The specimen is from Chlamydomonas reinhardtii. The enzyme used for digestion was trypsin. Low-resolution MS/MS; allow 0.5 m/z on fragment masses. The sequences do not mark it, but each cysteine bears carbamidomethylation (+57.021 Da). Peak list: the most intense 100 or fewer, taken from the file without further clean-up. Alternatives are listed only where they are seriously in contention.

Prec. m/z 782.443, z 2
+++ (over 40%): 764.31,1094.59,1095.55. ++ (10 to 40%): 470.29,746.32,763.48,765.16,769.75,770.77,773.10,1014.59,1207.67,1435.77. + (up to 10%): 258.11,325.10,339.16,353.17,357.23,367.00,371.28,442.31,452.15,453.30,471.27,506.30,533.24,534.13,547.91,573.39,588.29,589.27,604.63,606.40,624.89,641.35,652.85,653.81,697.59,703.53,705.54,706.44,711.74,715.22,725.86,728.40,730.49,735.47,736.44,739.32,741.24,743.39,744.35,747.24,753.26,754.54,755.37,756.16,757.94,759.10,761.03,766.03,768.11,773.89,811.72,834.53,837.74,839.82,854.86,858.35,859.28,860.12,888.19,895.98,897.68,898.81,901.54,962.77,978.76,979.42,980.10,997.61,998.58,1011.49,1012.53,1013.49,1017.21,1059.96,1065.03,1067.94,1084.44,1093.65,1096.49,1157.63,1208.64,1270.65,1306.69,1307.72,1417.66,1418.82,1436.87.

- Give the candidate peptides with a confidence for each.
  KEVLPYVEQALFK
Match probability: 99%

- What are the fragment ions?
  606.40 y5; 735.47 y6 +E; 834.53 y7 +V; 997.61 y8 +Y; 1094.59 y9 +P; 1207.67 y10 +L; 1306.69 y11 +V; 1435.77 y12 +E; 258.11 b2 +KE; 357.23 b3 +V; 470.29 b4 +L; 730.49 b6 +PY; 1157.63 b10; 1270.65 b11 +L; 588.29 y5-H2O; 979.42 y8-H2O; 339.16 b3-H2O; 442.31 a4; 773.10 precursor-H2O²⁺; 471.27 b4 isotope; 736.44 y6 isotope; 998.58 y8 isotope; 1095.55 y9 isotope; 1208.64 y10 isotope; 1307.72 y11 isotope; 1436.87 y12 isotope

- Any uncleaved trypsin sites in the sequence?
  1 (after K1).

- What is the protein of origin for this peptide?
  Uncharacterized protein (CHLRE_07g352850v5, A8IUC3), residues 58 to 70.